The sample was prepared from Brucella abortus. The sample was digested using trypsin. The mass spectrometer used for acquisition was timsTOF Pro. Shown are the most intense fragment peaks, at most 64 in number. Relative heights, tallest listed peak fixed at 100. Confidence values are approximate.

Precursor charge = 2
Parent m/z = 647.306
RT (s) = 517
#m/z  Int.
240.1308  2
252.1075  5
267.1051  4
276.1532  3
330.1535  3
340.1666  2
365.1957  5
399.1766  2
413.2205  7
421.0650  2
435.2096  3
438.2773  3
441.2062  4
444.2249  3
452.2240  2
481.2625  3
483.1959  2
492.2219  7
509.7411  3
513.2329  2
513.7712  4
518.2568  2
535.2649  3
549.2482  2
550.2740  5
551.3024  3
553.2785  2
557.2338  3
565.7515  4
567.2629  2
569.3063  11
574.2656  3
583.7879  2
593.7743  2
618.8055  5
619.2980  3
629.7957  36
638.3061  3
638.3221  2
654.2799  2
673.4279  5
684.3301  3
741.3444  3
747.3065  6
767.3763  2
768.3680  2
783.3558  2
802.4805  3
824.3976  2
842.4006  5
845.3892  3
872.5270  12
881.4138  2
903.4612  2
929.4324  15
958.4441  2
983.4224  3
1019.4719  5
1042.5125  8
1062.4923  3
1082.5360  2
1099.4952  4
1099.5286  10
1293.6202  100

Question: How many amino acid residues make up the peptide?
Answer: 13 residues long.

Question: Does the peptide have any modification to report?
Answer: No modifications to list.

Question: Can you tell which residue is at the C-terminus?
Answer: K, lysine.

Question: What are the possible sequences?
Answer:
* GHGLSTGDGVHEK [90%]

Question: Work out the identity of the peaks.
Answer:
252.1075 b3
276.1532 y2
365.1957 b4
413.2205 y3
441.2062 b10 2+
452.2240 b5
509.7411 b11 2+
535.2649 b6-H2O
550.2740 y11 2+
551.3024 y5-H2O
553.2785 b6
569.3063 y5
574.2656 b12 2+
618.8055 y12 2+
638.3061 prec-H2O 2+
684.3301 y6
741.3444 y7
824.3976 y8-H2O
842.4006 y8
881.4138 b10
929.4324 y9
1042.5125 y10
1099.5286 y11
1293.6202 prec

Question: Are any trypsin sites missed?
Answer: None present.

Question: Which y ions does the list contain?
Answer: y2, y3, y5, y6, y7, y8, y9, y10, y11 and y12.